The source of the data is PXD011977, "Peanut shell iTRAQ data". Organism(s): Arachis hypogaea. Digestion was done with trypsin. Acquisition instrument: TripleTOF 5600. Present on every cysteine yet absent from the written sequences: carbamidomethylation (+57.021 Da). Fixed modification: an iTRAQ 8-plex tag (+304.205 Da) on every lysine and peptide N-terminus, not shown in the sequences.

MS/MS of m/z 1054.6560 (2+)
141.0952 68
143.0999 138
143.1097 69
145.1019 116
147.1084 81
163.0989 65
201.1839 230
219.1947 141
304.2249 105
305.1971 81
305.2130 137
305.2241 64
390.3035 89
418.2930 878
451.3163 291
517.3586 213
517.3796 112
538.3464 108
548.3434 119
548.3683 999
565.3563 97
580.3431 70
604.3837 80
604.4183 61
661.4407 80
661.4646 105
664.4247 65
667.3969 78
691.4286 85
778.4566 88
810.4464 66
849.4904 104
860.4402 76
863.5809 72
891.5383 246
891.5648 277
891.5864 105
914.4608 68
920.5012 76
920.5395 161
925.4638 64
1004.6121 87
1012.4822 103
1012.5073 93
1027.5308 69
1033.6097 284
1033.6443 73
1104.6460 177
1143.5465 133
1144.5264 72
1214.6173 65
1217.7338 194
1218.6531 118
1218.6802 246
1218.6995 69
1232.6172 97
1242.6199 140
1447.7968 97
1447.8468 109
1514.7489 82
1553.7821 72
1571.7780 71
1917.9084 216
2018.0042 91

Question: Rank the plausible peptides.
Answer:
* IVSSTGALALTEIPK: 99%

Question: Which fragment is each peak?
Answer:
| m/z | ion |
|---|---|
| 451.32 | y1 |
| 548.37 | y2 |
| 661.46 | y3 |
| 891.54 | y5 |
| 1004.61 | y6 |
| 538.35 | y7 2+ |
| 418.29 | b1 |
| 517.36 | b2 |
| 604.38 | b3 |
| 691.43 | b4 |
| 849.49 | b6 |
| 920.54 | b7 |
| 1033.61 | b8 |
| 1104.65 | b9 |
| 1217.73 | b10 |
| 1447.85 | b12 |
| 390.30 | a1 |
| 305.21 | intact tag |

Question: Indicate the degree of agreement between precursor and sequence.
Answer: Theoretical m/z = 1054.6430, thus error = +12.4 ppm.

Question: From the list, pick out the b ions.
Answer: b1, b2, b3, b4, b6, b7, b8, b9, b10 and b12.

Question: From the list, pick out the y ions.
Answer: y1, y2, y3, y5, y6 and y7.

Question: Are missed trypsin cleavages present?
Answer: Missed sites: 0.